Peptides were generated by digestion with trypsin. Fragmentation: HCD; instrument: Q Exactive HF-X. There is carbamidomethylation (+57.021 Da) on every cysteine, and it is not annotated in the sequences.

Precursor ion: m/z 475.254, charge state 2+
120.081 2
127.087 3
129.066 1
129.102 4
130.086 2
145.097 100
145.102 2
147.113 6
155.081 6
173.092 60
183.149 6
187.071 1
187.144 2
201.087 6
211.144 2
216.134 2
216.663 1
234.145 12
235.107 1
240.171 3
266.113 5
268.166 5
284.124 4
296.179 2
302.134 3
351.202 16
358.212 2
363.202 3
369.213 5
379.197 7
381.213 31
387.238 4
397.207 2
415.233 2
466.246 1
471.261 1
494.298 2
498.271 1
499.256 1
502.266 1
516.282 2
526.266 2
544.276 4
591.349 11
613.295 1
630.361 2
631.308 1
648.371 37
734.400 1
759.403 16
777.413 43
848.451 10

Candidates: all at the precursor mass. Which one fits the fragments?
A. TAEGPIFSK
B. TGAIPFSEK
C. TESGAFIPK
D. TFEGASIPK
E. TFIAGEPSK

A

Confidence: 0.99
Peak identities:
mz,ion
120.081,F immonium
129.102,y1-H2O
130.086,y1-NH3
145.097,a2
147.113,y1
155.081,b2-H2O
173.092,b2
183.149,int(PI-CO)
187.071,int(EG)
201.087,int(AE)
211.144,int(PI)
216.134,y2-H2O
234.145,y2
235.107,int(FS)
268.166,int(GPI)
284.124,b3-H2O
296.179,y5 2+
302.134,b3
358.212,int(PIF)
363.202,y3-H2O
381.213,y3
397.207,int(EGPI)
415.233,int(GPIF)
466.246,parent-H2O 2+
494.298,y4
591.349,y5
630.361,y6-H2O
648.371,y6
759.403,y7-H2O
777.413,y7
848.451,y8